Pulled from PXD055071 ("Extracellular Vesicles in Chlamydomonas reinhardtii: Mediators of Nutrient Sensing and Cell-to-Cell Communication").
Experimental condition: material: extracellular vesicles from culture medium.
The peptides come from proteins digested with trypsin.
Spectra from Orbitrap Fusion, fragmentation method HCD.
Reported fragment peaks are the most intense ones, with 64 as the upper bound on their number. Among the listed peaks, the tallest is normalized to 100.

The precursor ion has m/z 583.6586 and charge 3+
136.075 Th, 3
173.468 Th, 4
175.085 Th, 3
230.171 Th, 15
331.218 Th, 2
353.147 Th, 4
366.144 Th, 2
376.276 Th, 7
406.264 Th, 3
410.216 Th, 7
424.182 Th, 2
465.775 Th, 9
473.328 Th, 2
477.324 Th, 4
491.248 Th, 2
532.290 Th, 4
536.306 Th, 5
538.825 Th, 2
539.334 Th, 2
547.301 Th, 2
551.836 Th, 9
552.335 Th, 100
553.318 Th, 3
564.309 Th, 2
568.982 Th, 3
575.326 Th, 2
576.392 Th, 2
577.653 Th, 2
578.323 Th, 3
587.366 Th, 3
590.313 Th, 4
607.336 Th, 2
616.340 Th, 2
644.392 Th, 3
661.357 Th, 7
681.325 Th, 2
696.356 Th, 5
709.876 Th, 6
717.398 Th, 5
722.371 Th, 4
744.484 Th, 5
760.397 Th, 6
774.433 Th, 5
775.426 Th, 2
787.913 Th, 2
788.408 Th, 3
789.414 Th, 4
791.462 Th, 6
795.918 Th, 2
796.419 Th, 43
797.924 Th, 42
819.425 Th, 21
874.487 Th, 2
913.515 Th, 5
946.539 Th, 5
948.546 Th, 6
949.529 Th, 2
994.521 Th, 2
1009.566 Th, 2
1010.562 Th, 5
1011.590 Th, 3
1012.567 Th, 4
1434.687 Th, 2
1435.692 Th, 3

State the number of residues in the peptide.
The peptide has 11 residues.

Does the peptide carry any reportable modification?
Yes - a TMT 6/10/11-plex tag on the N-terminus, carbamidomethylation on C2, carbamidomethylation on C10 and a TMT 6/10/11-plex tag on K11.

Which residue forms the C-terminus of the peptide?
That is lysine (K).

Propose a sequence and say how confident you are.
[TMT6plex]-TC[Carbamidomethyl]VALRPGEC[Carbamidomethyl]K[TMT6plex] - 99%

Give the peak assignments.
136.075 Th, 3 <unassigned>
173.468 Th, 4 <unassigned>
175.085 Th, 3 <unassigned>
230.171 Th, 15 <tag ion>
331.218 Th, 2 <b(1)>
353.147 Th, 4 <unassigned>
366.144 Th, 2 <unassigned>
376.276 Th, 7 <y(1)>
406.264 Th, 3 <unassigned>
410.216 Th, 7 <y(5)++>
424.182 Th, 2 <unassigned>
465.775 Th, 9 <b(6)++>
473.328 Th, 2 <unassigned>
477.324 Th, 4 <unassigned>
491.248 Th, 2 <b(2)>
532.290 Th, 4 <unassigned>
536.306 Th, 5 <y(2)>
538.825 Th, 2 <unassigned>
539.334 Th, 2 <unassigned>
547.301 Th, 2 <unassigned>
551.836 Th, 9 <unassigned>
552.335 Th, 100 <unassigned>
553.318 Th, 3 <unassigned>
564.309 Th, 2 <unassigned>
568.982 Th, 3 <unassigned>
575.326 Th, 2 <unassigned>
576.392 Th, 2 <unassigned>
577.653 Th, 2 <precursor-H2O+++>
578.323 Th, 3 <unassigned>
587.366 Th, 3 <unassigned>
590.313 Th, 4 <b(3)>
607.336 Th, 2 <b(9)++>
616.340 Th, 2 <unassigned>
644.392 Th, 3 <unassigned>
661.357 Th, 7 <b(4)>
681.325 Th, 2 <unassigned>
696.356 Th, 5 <unassigned>
709.876 Th, 6 <y(10)++>
717.398 Th, 5 <unassigned>
722.371 Th, 4 <y(4)>
744.484 Th, 5 <unassigned>
760.397 Th, 6 <unassigned>
774.433 Th, 5 <b(5)>
775.426 Th, 2 <unassigned>
787.913 Th, 2 <unassigned>
788.408 Th, 3 <unassigned>
789.414 Th, 4 <unassigned>
791.462 Th, 6 <unassigned>
795.918 Th, 2 <unassigned>
796.419 Th, 43 <unassigned>
797.924 Th, 42 <unassigned>
819.425 Th, 21 <y(5)>
874.487 Th, 2 <unassigned>
913.515 Th, 5 <b(6)-NH3>
946.539 Th, 5 <unassigned>
948.546 Th, 6 <unassigned>
949.529 Th, 2 <unassigned>
994.521 Th, 2 <unassigned>
1009.566 Th, 2 <unassigned>
1010.562 Th, 5 <b(7)-NH3>
1011.590 Th, 3 <unassigned>
1012.567 Th, 4 <unassigned>
1434.687 Th, 2 <unassigned>
1435.692 Th, 3 <unassigned>

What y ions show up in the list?
y1, y2, y4, y5 and y10.

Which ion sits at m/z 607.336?
For m/z 607.336, the assignment is b(9)++: the first 9 residues (TCVALRPGE), charge 2+.

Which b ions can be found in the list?
b1, b2, b3, b4, b5, b6 and b9.

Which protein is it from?
Fungal lipase-type domain-containing protein (CHLRE_11g480250v5, A0A2K3D8M6), residues 186 to 196.